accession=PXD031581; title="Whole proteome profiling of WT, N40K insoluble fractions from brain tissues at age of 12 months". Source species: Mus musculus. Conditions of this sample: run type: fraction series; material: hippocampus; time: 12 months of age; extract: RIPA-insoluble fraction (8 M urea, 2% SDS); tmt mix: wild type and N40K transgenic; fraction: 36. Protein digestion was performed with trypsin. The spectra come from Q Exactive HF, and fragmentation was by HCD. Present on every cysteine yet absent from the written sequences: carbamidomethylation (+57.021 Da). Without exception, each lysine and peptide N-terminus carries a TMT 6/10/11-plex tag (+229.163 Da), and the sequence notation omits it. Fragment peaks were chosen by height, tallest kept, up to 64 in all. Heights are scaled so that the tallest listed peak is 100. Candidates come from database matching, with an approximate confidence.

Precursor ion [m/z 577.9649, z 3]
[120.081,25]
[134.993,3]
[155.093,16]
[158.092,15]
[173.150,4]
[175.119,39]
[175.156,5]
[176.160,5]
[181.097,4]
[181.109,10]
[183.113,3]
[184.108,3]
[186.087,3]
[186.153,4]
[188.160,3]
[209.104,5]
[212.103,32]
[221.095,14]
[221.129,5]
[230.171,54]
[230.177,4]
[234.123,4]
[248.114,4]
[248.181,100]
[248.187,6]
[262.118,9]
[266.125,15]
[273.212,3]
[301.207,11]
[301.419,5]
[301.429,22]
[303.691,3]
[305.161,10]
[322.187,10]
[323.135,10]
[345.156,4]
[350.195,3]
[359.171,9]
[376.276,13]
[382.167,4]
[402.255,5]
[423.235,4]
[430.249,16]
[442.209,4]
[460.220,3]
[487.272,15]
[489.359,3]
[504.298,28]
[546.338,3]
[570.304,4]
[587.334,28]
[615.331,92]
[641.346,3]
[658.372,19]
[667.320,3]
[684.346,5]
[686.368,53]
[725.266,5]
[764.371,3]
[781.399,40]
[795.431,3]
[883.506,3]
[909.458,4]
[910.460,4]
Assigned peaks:
- y1 +R, 175.119
- y2 +F, 322.187
- y3 +T, 423.235
- y4 +F, 570.304
- y5 +N, 684.346
- y6 +P, 781.399
- y7 +Q, 909.458
- b1 +A, 301.207
- b2 +E, 430.249
- b3 +G, 487.272
- b4 +Q, 615.331
- b5 +A, 686.368
- y1-NH3, 158.092
- y2-NH3, 305.161
- y5-NH3, 667.320
- y6-NH3, 764.371
- a1, 273.212
- a2, 402.255
- a4, 587.334
- a5, 658.372
- int. AH-CO, 181.109
- int. PN-CO, 184.108
- int. GQ, 186.087
- int. AH, 209.104
- int. PN, 212.103
- int. NF-CO, 234.123
- int. NF, 262.118
- int. HQ, 266.125
- int. PNF, 359.171
- int. PNFT, 460.220
- immonium F, 120.081
- intact tag, 230.171
- y7 iso1, 910.460
Best candidate: AEGQAHQPNFTFR 99%
Formula: C74[13C]4H115N22[15N]O22 | Explained intensity: 66% | Protein: RISC-loading complex subunit TARBP2 (Tarbp2, P97473)